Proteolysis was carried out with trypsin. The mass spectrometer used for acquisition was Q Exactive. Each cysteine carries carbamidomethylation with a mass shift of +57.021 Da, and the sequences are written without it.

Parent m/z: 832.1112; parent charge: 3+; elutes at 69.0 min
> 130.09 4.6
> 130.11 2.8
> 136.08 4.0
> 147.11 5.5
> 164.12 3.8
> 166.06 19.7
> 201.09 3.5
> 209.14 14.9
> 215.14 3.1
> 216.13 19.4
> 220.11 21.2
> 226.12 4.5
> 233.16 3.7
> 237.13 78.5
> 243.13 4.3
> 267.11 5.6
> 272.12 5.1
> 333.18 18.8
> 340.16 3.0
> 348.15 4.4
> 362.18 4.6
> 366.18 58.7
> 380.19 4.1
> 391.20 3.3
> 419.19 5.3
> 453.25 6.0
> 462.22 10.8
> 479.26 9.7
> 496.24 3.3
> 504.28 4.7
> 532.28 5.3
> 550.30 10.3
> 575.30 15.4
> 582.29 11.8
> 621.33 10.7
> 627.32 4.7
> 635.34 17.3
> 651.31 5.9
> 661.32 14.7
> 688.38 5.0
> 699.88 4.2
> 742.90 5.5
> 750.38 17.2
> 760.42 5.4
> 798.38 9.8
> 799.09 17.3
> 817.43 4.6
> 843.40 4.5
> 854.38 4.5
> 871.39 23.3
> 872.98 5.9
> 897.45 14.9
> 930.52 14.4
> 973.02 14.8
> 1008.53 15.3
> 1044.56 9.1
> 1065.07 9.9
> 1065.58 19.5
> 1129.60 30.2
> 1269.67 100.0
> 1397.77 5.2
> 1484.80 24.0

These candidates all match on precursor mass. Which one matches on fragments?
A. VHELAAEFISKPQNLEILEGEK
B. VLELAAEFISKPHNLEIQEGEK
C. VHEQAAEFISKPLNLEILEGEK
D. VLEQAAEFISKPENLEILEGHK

Option A, VHELAAEFISKPQNLEILEGEK. Series b and y, matched ions: 25 for A, 3 for B, 12 for C and 1 for D.

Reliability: confident, 99%
Peak labels: y11 (1269.67), b2 (237.13), b3 (366.18), y20^2 (1129.60), y13 (1484.80), y19^2 13C (1065.58), int. SK (216.13), y3 (333.18), y21^3 (799.09), y11^2 (635.34), b7 (750.38), y5 (575.30), y18^2 (1008.53), b8 (897.45), a2 (209.14), y17^2 (973.02), y8 (930.52), int. PQNLE (582.29), y4 (462.22), b6 (621.33), b5 (550.30), y19^2 (1065.07), b4 (479.26), y9 (1044.56), int. PQNL (453.25), y15^2 (872.98), int. HE (267.11), y13^2 (742.90), y1 (147.11), int. AAEF (419.19), y12 (1397.77), int. AAE (272.12), y6 (688.38), y1-NH3 (130.09), y7 (817.43), int. HEL-H2O (362.18), int. PQ (226.12), int. AEF (348.15), int. EL (243.13), int. HEL (380.19), int. AE (201.09), int. EL-CO (215.14), int. PQN (340.16)